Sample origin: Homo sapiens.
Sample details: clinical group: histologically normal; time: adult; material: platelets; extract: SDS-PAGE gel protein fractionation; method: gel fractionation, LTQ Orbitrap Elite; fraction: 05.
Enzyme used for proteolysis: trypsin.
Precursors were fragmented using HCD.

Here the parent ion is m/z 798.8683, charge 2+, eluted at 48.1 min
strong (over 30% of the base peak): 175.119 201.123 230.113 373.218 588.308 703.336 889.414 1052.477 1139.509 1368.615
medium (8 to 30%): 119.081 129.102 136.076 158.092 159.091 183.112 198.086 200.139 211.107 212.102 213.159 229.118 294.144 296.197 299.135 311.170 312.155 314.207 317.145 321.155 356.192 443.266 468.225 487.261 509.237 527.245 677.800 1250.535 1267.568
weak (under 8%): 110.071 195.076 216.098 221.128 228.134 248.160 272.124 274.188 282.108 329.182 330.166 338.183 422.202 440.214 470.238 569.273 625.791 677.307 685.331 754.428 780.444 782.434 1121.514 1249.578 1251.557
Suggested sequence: Q[+0.9840]VTQSYWDTNPTR (confident)
Chemical formula: C69H101N19O25 | Theoretical neutral mass: 1595.7216 Da | Intensity explained: 76% | Protein: Thrombospondin-1 (THBS1, P07996) | Position in protein: 1042-1054 | Organism: Homo sapiens | Observed mass: 1595.722 Da | Order not fixed by the main ion series: Q1-V2, P11-T12
Ions assigned: immonium Y at 136.08, y1-17 at 158.09, immonium W at 159.09, y1 at 175.12, internal QS-18 at 198.09, a2 at 201.12, b2-18 at 211.11, internal NP at 212.10, internal QS at 216.10, b2 at 229.12, internal TQ at 230.11, internal TQS-18 at 299.14, internal VTQ-18 at 311.17, b3-18 at 312.16, internal TQS at 317.15, internal VTQ at 329.18, b3 at 330.17, y3-17 at 356.19, y3 at 373.22, b4-18 at 440.21, y4-17 at 470.24, y4 at 487.26, b5-18 at 527.25, y5 at 588.31, y6-18 at 685.33, y6 at 703.34, y7 at 889.41, y8 at 1052.48, y9 at 1139.51, y10-17 at 1250.54, y10 at 1267.57, y11 at 1368.62